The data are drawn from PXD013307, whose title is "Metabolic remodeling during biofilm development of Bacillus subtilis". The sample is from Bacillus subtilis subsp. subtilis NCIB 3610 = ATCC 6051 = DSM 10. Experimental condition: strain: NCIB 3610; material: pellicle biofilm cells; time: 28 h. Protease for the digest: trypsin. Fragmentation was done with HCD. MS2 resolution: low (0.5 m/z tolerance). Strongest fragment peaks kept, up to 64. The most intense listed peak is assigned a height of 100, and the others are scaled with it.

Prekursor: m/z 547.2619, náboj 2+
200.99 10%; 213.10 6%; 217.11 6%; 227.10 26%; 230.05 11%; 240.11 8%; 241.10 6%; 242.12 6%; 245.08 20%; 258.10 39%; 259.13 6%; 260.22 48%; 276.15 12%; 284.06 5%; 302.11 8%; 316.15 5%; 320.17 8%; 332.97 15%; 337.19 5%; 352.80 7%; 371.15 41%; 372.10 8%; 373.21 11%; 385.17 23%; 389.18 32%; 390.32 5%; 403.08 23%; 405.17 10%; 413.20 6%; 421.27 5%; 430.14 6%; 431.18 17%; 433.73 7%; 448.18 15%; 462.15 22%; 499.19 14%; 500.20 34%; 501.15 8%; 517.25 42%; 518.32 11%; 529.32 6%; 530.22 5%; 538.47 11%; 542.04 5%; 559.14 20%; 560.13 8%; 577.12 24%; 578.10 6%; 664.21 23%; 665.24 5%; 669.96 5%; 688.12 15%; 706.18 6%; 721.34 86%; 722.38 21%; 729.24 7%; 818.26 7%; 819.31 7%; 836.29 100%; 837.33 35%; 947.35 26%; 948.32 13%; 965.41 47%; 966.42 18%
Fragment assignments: 260.22 = y2 +IK, 389.18 = y3 +E, 517.25 = y4 +Q, 664.21 = y5 +F, 721.34 = y6 +G, 836.29 = y7 +D, 965.41 = y8 +E, 258.10 = b3 +GAE, 373.21 = b4 +D, 430.14 = b5 +G, 577.12 = b6 +F, 947.35 = b9 +QEI, 242.12 = y2-H2O, 371.15 = y3-H2O, 499.19 = y4-H2O, 500.20 = y4-NH3, 818.26 = y7-H2O, 240.11 = b3-H2O, 559.14 = b6-H2O, 688.12 = b7-NH3, 230.05 = a3, 538.47 = parent-H2O^2, 390.32 = y3+i, 501.15 = y4-NH3+i, 518.32 = y4+i, 560.13 = b6-H2O+i, 578.10 = b6+i, 665.24 = y5+i, 722.38 = y6+i, 837.33 = y7+i, 948.32 = b9+i, 966.42 = y8+i
Candidate peptides:
1) GAEDGFQEIK - 99%
Modifications: none
Molecular formula: C47H72N12O18
Calculated monoisotopic mass: 1092.5088 Da
Precursor mass error: +0.5 ppm
Matched intensity: 71%
Bond coverage: 8 of 9
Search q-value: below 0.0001
Order not fixed by the main ion series: G1-A2